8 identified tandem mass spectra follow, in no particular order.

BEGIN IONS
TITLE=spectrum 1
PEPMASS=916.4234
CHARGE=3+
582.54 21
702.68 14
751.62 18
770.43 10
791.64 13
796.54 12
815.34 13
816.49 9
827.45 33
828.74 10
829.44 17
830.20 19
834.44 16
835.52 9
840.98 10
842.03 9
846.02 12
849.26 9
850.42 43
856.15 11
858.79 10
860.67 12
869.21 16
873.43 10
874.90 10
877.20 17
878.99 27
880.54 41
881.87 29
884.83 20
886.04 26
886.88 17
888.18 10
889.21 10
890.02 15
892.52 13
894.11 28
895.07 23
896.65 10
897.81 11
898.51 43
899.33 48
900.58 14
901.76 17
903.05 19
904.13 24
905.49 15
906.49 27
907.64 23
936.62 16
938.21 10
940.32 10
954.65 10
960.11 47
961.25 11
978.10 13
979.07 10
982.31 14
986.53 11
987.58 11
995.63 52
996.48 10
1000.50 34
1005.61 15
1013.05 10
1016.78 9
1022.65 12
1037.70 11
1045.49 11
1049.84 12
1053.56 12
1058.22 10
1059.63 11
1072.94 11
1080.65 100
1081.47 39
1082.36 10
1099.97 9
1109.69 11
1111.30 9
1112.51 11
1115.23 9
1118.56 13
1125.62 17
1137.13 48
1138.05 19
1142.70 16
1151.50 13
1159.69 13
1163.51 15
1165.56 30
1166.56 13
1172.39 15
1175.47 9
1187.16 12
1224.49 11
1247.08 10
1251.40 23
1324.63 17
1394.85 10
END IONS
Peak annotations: 906.49 y7, 815.34 y14++, 960.11 y17++, 995.63 y18++, 1080.65 y20++, 1137.13 y21++, 1324.63 y24++, 829.44 b8, 1118.56 b11
Rank 1: VFEVLGLAMASQGDHQSANEEEEEK
Confidence: 0.99
Other contenders: nothing close
Theoretical neutral mass: 2746.2392 Da
Explained intensity: 19%
Backbone bonds with an ion: 7 of 24
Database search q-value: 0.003
From protein: Histidine kinase/HSP90-like ATPase domain-containing protein (KP509_31G021500, A0A8T2QW36)
Residues the ladder does not order: F2-V4, G6-L7, M9-S11, Q12-A18, N19-K25

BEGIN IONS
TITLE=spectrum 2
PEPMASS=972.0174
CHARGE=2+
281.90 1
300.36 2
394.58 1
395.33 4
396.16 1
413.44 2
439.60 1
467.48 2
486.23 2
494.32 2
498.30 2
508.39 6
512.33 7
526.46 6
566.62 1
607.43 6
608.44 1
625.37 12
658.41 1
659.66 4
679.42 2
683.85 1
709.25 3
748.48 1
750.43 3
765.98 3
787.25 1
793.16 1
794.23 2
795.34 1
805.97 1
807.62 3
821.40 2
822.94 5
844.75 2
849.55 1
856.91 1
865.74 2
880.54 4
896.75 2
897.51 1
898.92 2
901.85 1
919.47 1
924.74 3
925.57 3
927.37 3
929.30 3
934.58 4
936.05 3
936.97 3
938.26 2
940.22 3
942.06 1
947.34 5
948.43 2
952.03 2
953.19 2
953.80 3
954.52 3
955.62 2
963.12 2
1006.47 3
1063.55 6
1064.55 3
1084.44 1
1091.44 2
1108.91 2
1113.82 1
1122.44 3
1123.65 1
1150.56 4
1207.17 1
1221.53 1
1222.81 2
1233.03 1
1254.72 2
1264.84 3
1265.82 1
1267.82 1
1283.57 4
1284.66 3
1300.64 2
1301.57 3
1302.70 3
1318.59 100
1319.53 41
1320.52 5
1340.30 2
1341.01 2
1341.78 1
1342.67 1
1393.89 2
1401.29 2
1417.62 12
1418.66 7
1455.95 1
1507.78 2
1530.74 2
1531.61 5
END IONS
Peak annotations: 750.43 y7, 1006.47 y10, 1063.55 y11, 1150.56 y12, 1318.59 y14, 1417.62 y15, 1530.74 y16, 765.98 y16++, 413.44 b4, 526.46 b5, 625.37 b6, 880.54 b9, 1264.84 b14, 1393.89 b15, 1301.57 y14-NH3, 395.33 b4-H2O, 508.39 b5-H2O, 607.43 b6-H2O, 396.16 b4-H2O isotope, 608.44 b6-H2O isotope, 1064.55 y11 isotope, 1265.82 b14 isotope, 1302.70 y14-NH3 isotope, 1319.53 y14 isotope, 1418.66 y15 isotope
Rank 1: SVLIIVPASGNAAAENAAM[Oxidation]K
Confidence: 0.99
Other contenders: nothing close
Theoretical neutral mass: 1942.0194 Da
Explained intensity: 60%
Backbone bonds with an ion: 9 of 19
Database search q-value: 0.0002
Residues the ladder does not order: S1-I4, P7-A8, N11-A13, N16-K20

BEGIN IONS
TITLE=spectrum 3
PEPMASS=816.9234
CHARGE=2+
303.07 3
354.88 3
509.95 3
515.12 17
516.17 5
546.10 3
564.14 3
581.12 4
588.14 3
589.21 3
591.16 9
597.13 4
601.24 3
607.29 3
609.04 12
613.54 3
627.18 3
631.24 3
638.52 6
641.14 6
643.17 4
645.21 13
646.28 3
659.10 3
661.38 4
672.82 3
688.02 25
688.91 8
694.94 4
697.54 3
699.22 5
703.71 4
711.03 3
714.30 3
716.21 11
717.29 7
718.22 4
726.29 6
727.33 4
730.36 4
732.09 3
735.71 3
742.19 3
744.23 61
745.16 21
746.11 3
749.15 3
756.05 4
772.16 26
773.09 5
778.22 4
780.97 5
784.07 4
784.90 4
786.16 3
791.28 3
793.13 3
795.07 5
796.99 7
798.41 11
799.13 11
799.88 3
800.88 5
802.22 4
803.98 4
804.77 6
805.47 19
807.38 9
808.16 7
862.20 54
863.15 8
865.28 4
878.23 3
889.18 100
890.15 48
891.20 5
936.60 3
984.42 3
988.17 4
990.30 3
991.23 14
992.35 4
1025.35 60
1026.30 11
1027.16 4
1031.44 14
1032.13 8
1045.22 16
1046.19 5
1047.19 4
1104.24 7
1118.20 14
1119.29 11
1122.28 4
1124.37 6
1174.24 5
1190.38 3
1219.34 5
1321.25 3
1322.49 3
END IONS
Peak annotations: 303.07 y3, 515.12 y5, 889.18 y8, 1045.22 y10, 588.14 b5, 645.21 b6, 744.23 b7, 1118.20 b10, 627.18 b6-H2O, 726.29 b7-H2O, 716.21 a7, 516.17 y5 isotope, 646.28 b6 isotope, 745.16 b7 isotope, 890.15 y8 isotope, 1046.19 y10 isotope, 1119.29 b10 isotope
Rank 1: VVLFEGVPNYPDAGR
Confidence: 0.99
Other contenders: nothing close
Theoretical neutral mass: 1631.8308 Da
Explained intensity: 38%
Backbone bonds with an ion: 5 of 14
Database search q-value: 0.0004
From protein: Acetyl-coenzyme A synthetase (KP509_20G073600, A0A8T2SH27)
Residues the ladder does not order: V1-E5, P8-Y10, P11-D12, A13-R15

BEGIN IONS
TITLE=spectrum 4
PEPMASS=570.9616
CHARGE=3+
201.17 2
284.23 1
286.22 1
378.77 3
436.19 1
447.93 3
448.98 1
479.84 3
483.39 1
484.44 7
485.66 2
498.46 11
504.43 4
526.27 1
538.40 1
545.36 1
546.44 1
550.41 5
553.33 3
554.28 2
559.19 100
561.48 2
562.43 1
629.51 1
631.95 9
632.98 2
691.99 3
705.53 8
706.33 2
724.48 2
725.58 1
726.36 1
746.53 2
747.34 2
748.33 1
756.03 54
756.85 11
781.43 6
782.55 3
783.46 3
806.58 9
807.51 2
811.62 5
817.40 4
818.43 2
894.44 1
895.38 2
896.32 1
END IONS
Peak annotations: 378.77 y7++, 550.41 y10++, 631.95 y11++, 705.53 y12++, 756.03 y13++, 504.43 y13+++, 806.58 y14++, 553.33 y5-H2O
Rank 1: VTTFYEVDGKPIGER
Confidence: 0.99
Other contenders: nothing close
Theoretical neutral mass: 1709.8625 Da
Explained intensity: 32%
Backbone bonds with an ion: 6 of 14
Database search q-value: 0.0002
From protein: Beta-glucosidase (KP509_11G082200, A0A8T2TRM4)
Residues the ladder does not order: E6-D8, G9-R15

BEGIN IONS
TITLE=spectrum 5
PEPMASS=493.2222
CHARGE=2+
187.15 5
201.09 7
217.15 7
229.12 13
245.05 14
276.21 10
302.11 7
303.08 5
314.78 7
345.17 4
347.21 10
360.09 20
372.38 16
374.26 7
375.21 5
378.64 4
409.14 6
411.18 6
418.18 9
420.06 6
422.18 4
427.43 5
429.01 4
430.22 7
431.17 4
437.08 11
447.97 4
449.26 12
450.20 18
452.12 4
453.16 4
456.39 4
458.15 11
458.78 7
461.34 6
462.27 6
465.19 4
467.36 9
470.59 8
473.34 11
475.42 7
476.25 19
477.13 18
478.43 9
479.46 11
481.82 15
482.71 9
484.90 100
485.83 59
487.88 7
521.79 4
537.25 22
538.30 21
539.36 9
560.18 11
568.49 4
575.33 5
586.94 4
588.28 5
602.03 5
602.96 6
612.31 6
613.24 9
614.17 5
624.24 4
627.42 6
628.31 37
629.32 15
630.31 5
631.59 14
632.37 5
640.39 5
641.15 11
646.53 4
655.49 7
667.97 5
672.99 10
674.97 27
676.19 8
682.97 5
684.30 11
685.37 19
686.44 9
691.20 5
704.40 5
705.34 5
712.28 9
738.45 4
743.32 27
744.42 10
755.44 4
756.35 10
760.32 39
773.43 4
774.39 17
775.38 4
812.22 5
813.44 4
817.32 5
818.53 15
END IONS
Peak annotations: 374.26 y3, 537.25 y4, 684.30 y5, 755.44 y6, 302.11 b3, 449.26 b4, 612.31 b5
Rank 1: DDAFYAQR
Confidence: 0.90
Other contenders: nothing close
Theoretical neutral mass: 984.4301 Da
Explained intensity: 7%
Backbone bonds with an ion: 4 of 7
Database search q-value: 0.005
From protein: Agmatine deiminase (KP509_07G069200, A0A8T2UMA9)
Residues the ladder does not order: A6-R8

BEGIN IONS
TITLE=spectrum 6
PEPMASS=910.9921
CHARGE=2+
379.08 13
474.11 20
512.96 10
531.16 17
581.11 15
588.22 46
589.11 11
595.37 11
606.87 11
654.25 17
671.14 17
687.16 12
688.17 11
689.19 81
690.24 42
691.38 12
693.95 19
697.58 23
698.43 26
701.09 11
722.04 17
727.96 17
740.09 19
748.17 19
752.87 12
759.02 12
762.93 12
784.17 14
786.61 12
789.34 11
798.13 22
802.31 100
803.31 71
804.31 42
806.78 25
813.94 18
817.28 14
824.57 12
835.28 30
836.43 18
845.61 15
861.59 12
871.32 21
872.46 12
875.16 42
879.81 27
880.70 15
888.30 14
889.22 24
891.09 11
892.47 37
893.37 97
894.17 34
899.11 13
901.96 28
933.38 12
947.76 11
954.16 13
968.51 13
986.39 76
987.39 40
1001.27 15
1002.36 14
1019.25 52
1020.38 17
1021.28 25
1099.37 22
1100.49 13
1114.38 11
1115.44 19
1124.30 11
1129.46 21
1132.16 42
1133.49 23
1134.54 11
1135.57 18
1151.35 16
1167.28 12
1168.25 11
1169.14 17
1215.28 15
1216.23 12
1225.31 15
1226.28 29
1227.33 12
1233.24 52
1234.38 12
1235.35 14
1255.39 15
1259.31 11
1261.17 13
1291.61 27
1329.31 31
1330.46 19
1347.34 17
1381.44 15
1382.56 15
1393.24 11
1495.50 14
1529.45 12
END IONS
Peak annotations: 531.16 y5, 588.22 y6, 689.19 y7, 802.31 y8, 986.39 y10, 1099.37 y11, 1329.31 y13, 379.08 b3, 722.04 b6, 835.28 b7, 1019.25 b9, 1132.16 b10, 1233.24 b11, 1347.34 b13, 817.28 b7-H2O, 888.30 b8-H2O, 889.22 b8-NH3, 1001.27 b9-H2O, 1114.38 b10-H2O, 1115.44 b10-NH3, 474.11 y4 or b4-H2O, 901.96 precursor-H2O++, 690.24 y7 isotope, 836.43 b7 isotope, 987.39 y10 isotope, 1020.38 b9 isotope, 1100.49 y11 isotope, 1234.38 b11 isotope
Rank 1: SQYLDDIAILTGGTVVR
Confidence: 0.99
Other contenders: nothing close
Theoretical neutral mass: 1819.9680 Da
Explained intensity: 40%
Backbone bonds with an ion: 9 of 16
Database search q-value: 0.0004
Residues the ladder does not order: S1-Y3, A8-I9, T14-R17

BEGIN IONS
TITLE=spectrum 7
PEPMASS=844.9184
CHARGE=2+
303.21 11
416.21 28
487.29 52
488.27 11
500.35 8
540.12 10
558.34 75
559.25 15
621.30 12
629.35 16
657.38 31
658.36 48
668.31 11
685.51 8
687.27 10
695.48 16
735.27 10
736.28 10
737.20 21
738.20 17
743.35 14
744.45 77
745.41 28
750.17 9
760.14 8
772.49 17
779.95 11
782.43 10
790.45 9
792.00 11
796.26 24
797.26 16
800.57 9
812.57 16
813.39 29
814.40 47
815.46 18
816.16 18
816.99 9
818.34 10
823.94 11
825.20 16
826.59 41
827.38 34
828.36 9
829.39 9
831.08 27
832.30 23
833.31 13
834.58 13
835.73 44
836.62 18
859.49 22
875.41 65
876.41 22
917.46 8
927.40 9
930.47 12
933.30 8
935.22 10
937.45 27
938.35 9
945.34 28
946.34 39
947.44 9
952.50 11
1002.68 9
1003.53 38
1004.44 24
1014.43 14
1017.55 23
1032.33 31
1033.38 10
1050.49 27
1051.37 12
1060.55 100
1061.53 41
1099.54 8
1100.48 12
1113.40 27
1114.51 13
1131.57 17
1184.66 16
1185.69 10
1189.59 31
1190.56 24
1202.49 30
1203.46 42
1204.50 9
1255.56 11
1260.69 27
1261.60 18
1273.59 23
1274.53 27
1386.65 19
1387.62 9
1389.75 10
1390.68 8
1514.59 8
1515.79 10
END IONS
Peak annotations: 303.21 y2, 416.21 y3, 487.29 y4, 558.34 y5, 657.38 y6, 744.45 y7, 875.41 y8, 946.34 y9, 1003.53 y10, 1060.55 y11, 1189.59 y12, 1260.69 y13, 1389.75 y14, 695.48 y14++, 500.35 b5, 629.35 b6, 743.35 b8, 814.40 b9, 945.34 b10, 1032.33 b11, 1131.57 b12, 1202.49 b13, 1273.59 b14, 1386.65 b15, 668.31 b7-H2O, 796.26 b9-H2O, 927.40 b10-H2O, 1014.43 b11-H2O, 1113.40 b12-H2O, 1255.56 b14-H2O, 835.73 precursor-H2O++, 488.27 y4 isotope, 559.25 y5 isotope, 745.41 y7 isotope, 797.26 b9-H2O isotope, 815.46 b9 isotope, 876.41 y8 isotope, 947.44 y9 isotope, 1004.44 y10 isotope, 1033.38 b11 isotope, 1061.53 y11 isotope, 1114.51 b12-H2O isotope, 1190.56 y12 isotope, 1261.60 y13 isotope, 1387.62 b15 isotope, 1390.68 y14 isotope
Rank 1: EAVEAEGGAMSVAALQR
Confidence: 0.99
Other contenders: nothing close
Theoretical neutral mass: 1687.8199 Da
Explained intensity: 60%
Backbone bonds with an ion: 13 of 16
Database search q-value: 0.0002
From protein: Uncharacterized protein (KP509_21G072300, A0A8T2SBT5)
Residues the ladder does not order: E1-V3, Q16-R17

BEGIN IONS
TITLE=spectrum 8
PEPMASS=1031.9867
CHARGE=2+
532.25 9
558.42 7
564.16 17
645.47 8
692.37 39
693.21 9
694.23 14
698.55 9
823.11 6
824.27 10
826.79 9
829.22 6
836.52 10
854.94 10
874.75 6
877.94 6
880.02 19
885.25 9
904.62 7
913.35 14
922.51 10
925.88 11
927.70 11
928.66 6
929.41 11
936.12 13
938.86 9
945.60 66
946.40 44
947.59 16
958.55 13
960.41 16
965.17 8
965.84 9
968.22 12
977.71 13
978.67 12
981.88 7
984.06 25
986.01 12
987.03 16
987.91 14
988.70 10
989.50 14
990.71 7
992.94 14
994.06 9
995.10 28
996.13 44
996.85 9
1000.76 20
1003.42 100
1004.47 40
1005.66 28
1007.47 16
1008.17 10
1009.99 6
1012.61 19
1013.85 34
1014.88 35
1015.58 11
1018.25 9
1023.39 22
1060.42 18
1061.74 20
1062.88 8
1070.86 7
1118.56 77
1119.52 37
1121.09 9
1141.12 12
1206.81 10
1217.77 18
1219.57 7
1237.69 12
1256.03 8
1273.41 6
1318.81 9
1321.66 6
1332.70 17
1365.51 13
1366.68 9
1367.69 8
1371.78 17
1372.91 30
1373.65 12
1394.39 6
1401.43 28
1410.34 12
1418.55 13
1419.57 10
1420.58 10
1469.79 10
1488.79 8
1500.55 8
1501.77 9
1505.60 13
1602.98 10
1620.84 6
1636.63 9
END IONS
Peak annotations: 564.16 y5, 692.37 y6, 1003.42 y9, 1118.56 y10, 1217.77 y11, 1418.55 y13, 1505.60 y14, 1636.63 y15, 558.42 b5, 645.47 b6, 945.60 b9, 1060.42 b10, 1371.78 b13, 829.22 b8-NH3, 693.21 y6 isotope, 1004.47 y9 isotope, 1119.52 y10 isotope, 1419.57 y13 isotope
Rank 1: VVIDMSSNVDPDVQTNSSR
Confidence: 0.90
Other contenders: nothing close
Theoretical neutral mass: 2061.9637 Da
Explained intensity: 32%
Backbone bonds with an ion: 8 of 18
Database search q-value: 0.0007
From protein: Probable alanine--tRNA ligase, chloroplastic (KP509_20G012400, A0A8T2SG54)
Residues the ladder does not order: V1-D4, S7-N8, P11-V13, T15-R19

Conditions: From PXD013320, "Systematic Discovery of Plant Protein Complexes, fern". Sample origin: Ceratopteris richardii. The protease here was trypsin. The instrument used was Orbitrap Fusion. Expect fragment mass errors of up to 0.5 m/z.